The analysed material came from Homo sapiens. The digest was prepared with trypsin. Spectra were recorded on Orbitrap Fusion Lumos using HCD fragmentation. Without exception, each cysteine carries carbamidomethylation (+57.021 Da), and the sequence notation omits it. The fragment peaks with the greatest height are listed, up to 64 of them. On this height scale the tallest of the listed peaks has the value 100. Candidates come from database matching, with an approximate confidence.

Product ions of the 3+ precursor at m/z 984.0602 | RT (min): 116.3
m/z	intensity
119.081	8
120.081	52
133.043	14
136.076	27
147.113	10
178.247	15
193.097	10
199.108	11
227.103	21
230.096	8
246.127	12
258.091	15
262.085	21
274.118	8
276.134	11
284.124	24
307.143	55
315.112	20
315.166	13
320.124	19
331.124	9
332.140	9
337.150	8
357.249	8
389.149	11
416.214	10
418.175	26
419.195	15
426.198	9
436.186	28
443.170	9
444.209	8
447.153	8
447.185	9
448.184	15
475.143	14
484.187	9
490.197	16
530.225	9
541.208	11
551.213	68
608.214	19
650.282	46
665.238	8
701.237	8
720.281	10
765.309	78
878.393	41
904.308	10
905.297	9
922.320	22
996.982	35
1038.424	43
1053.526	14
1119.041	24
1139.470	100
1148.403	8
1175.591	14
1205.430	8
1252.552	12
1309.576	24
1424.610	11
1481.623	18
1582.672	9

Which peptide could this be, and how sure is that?
DGFQCGPCPEGYTGN[+0.9840]GITCIDVDECK
Match probability: 98%

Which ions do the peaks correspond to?
  147.113 y(1) +K
  307.143 y(2) +C
  436.186 y(3) +E
  551.213 y(4) +D
  650.282 y(5) +V
  765.309 y(6) +D
  878.393 y(7) +I
  1038.424 y(8) +C
  1139.470 y(9) +T
  1252.552 y(10) +I
  1309.576 y(11) +G
  1424.610 y(12) +N[+0.9840]
  1481.623 y(13) +G
  1582.672 y(14) +T
  320.124 b(3) +DGF
  448.184 b(4) +Q
  608.214 b(5) +C
  665.238 b(6) +G
  922.320 b(8) +PC
  1205.430 b(11) +PEG
  418.175 y(3)-H2O
  904.308 b(8)-H2O
  905.297 b(8)-NH3
  199.108 int. PE-CO
  227.103 int. PE
  230.096 int. PC-CO
  258.091 int. PC
  262.085 int. TC
  276.134 int. FQ
  284.124 int. PEG
  315.112 int. CGP
  331.124 int. TGN[+0.9840]G
  389.149 int. CID
  443.170 int. QCGP
  447.185 int. PEGY
  475.143 int. CGPC
  484.187 int. PCPE
  490.197 int. TCID
  541.208 int. PCPEG
  120.081 Imm-F
  133.043 Imm-C(cam)
  136.076 Imm-Y